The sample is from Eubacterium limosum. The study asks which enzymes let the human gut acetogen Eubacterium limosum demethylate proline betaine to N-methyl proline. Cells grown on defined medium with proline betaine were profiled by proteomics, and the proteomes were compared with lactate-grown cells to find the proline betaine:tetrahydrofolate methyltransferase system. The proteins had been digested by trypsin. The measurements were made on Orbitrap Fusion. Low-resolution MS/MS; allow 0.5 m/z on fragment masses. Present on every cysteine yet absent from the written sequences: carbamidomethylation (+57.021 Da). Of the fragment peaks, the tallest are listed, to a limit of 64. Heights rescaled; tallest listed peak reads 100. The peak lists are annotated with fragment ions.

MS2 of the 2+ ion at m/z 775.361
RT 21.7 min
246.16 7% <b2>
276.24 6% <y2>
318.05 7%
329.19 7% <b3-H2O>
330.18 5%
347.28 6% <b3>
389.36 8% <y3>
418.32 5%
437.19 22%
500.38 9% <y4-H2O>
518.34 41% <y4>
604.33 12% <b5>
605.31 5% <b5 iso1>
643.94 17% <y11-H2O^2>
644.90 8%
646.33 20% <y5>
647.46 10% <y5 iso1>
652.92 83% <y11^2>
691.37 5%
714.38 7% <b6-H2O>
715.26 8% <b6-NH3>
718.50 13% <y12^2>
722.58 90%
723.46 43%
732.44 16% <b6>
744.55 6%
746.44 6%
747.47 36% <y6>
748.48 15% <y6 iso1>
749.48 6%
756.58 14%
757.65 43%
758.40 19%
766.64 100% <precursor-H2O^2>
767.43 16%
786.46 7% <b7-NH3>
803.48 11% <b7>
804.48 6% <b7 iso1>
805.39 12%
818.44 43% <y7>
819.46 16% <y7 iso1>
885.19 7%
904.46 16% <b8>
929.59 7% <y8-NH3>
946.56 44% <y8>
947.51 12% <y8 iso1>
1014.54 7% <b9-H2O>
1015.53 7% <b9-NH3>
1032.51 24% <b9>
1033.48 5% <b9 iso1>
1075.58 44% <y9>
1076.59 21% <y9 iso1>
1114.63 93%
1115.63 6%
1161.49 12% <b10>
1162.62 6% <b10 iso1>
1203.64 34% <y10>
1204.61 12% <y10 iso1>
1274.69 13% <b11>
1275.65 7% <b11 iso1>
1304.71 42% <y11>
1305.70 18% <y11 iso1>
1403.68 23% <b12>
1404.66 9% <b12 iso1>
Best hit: NMTQEQATQELEK
Certainty: very strong
Modifications: none
Elemental formula: C62H104N18O26S
Theoretical neutral mass: 1548.7090 Da
Backbone bonds with an ion: 12 of 12
Stretches of unproven order: none